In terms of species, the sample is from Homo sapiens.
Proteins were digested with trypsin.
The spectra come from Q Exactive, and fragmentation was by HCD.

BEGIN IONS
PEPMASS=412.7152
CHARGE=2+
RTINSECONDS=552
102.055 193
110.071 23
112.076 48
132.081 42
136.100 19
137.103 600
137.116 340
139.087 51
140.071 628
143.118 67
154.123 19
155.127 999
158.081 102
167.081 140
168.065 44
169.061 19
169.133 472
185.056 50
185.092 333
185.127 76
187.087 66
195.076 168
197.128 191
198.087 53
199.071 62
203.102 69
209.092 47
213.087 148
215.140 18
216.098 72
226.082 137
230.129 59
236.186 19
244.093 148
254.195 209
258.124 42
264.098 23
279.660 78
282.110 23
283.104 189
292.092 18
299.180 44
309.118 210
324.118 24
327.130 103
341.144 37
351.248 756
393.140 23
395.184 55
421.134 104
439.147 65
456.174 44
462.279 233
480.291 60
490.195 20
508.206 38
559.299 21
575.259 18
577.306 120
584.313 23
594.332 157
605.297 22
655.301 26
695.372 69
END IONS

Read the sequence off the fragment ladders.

The precursor sits at m/z 412.7152 with charge 2+, so the neutral mass is 823.416 Da.

Beginning at water plus a proton (19.018), read the y ions from the C-terminus:
y1 155.127: +136.109 = K(+8.01)
y2 254.195: +99.068 = V
y3 351.248: +97.053 = P
y4 480.291: +129.043 = E
y5 594.332: +114.041 = N
Last y ion to whole peptide (MH+): 230.09 = perhaps E + T, or M + V (order unknown)

These steps get as far as (230.09 Da)NEPVK[Label:13C(6)15N(2)], leaving the gaps open.

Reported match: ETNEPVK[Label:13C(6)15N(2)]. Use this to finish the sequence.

Gap 230.09 -> ET (230.090)
Calculated mass 823.417 Da; observed 823.416 Da.

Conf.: 99%
What each peak is: 155.127 is y1; 351.248 is y3; 137.116 is y1-H2O; 462.279 is y4-H2O; 254.195 is y2; 102.055 is a1; 594.332 is y5; 213.087 is b2-H2O; 577.306 is y5-NH3; 327.130 is b3-H2O; 203.102 is a2; 480.291 is y4; 456.174 is b4-H2O; 341.144 is internal-NEP; 236.186 is y2-H2O